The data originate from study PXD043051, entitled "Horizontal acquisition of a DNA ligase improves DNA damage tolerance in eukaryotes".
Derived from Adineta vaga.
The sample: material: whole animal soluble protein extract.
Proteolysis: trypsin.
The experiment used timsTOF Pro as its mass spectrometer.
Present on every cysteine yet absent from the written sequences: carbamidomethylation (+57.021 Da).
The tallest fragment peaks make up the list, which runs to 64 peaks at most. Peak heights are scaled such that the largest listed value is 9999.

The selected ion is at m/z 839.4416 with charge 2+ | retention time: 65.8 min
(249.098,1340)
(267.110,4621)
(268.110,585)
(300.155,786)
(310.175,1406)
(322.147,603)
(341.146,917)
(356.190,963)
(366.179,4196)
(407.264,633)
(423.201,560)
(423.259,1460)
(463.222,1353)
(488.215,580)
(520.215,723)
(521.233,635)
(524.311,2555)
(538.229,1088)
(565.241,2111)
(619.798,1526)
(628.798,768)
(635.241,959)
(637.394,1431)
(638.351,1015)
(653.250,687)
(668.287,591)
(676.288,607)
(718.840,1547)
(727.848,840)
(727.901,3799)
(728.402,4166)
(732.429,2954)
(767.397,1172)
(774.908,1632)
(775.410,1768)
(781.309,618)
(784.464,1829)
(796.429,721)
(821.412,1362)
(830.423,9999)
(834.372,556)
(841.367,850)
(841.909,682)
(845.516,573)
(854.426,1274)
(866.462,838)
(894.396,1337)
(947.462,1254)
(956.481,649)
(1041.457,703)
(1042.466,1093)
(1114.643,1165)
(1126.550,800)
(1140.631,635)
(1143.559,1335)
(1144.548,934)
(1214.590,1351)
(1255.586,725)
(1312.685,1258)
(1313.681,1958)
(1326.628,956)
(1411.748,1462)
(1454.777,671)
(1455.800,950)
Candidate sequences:
  EHVGDDQLFLTLYK, 90%
Modifications: none
Calculated mass: 1676.8410 Da
Explained intensity: 52%
Backbone bonds with an ion: 12 of 13
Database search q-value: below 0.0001
Neutral mass: 1676.869 Da
Matched peaks: 830.42 is precursor-H2O++, 267.11 is b2+, 366.18 is b3+, 524.31 is y4+, 1313.68 is y11+ isotope, 784.46 is y6+, 775.41 is y13++ isotope, 774.91 is y13++, 619.80 is b11-NH3++, 1411.75 is y12+, 423.26 is y3+, 637.39 is y5+, 310.18 is y2+, 249.10 is b2-H2O+, 894.40 is b8+, 1312.69 is y11+, 538.23 is b5+, 635.24 is b6-H2O+, 1255.59 is b11+, 520.22 is b5-H2O+, 1041.46 is b9+, 653.25 is b6+, 521.23 is b9++, 1140.63 is y9+, 781.31 is b7+, 423.20 is b4+